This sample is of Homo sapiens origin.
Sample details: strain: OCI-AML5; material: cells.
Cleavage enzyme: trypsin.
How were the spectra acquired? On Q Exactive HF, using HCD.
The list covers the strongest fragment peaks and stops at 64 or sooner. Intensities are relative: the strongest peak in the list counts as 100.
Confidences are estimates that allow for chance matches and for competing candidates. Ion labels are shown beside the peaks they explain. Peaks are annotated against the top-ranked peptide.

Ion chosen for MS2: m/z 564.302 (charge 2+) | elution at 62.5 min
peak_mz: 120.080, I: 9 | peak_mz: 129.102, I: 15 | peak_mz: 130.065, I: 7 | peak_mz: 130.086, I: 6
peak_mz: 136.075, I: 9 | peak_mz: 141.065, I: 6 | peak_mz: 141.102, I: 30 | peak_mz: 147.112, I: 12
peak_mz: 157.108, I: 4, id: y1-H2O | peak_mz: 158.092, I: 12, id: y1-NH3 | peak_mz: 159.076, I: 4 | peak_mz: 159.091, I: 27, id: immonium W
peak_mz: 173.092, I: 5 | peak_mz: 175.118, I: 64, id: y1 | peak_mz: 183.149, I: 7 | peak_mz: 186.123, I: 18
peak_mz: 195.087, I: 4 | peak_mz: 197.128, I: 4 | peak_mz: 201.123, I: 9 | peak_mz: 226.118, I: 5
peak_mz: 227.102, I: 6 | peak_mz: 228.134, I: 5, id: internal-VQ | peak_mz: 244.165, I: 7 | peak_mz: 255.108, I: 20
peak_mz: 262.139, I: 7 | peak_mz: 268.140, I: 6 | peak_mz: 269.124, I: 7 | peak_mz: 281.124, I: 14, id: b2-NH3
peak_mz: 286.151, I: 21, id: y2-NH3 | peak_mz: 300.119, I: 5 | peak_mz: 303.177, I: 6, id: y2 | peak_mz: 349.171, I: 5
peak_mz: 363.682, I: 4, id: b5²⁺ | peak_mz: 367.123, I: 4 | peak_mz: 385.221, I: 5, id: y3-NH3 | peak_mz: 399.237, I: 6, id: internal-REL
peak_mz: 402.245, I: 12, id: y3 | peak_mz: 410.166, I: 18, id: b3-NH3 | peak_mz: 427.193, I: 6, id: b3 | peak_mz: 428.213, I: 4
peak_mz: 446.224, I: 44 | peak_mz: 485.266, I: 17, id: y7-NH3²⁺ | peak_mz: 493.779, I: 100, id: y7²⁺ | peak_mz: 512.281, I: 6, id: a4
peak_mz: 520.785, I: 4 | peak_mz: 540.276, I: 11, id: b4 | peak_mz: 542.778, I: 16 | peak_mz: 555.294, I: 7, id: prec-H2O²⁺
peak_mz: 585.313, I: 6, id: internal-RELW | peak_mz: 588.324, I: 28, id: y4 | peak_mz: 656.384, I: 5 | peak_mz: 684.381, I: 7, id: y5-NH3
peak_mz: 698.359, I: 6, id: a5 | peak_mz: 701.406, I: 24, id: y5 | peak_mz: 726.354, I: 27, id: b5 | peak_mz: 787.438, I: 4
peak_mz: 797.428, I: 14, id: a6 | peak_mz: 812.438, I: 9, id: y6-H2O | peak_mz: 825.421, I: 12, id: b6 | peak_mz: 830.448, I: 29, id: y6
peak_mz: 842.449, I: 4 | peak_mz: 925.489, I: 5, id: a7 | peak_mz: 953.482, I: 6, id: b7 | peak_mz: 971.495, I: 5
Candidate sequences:
1. (+26)-DRELWVQR [0.85]
PTMs: an acetaldehyde adduct on the N-terminus
Calculated mass: 1126.5883 Da
Intensity explained: 63%
Protein: Ubiquitin-fold modifier-conjugating enzyme 1 (UFC1, Q9Y3C8)
Taxon: Homo sapiens
Measured neutral mass: 1126.589 Da
Residues whose order the peaks leave open: none